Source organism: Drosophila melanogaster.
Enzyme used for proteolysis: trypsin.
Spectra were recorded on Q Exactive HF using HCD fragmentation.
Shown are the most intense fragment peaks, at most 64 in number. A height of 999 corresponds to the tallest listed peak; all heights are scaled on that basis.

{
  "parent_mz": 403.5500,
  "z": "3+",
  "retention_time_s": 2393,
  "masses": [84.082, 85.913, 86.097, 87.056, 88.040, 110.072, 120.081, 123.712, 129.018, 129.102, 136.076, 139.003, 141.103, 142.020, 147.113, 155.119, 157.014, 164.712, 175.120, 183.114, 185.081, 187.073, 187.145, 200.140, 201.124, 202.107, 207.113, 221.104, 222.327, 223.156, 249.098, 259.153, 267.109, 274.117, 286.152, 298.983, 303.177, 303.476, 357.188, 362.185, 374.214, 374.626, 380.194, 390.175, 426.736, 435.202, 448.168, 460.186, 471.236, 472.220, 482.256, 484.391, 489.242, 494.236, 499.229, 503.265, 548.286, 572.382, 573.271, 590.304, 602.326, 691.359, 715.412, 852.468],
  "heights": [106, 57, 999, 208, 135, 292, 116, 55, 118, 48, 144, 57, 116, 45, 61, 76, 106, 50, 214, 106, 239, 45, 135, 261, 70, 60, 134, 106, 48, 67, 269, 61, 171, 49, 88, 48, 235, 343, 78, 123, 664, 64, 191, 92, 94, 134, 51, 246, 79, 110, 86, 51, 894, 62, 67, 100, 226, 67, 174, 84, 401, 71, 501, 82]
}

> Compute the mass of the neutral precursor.
The neutral mass is 1207.628 Da, from (m/z − 1.00728) × 3.

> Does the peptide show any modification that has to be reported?
Negative.

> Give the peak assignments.
86.097 = immonium L/I, 87.056 = a(1), 88.040 = immonium D, 110.072 = immonium H, 175.120 = y(1), 187.073 = int DA, 200.140 = a(2), 249.098 = int EH-H2O, 267.109 = int EH, 286.152 = y(2)-NH3, 303.177 = y(2), 357.188 = y(3)-NH3, 362.185 = int LEH-H2O, 374.214 = y(3), 380.194 = int LEH, 426.736 = y(7)++, 471.236 = y(4)-H2O, 472.220 = y(4)-NH3, 482.256 = y(8)-H2O++, 489.242 = y(4), 494.236 = b(4), 602.326 = y(5), 715.412 = y(6), 852.468 = y(7)

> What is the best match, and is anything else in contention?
{"NLEHLLDAQR": "very high"}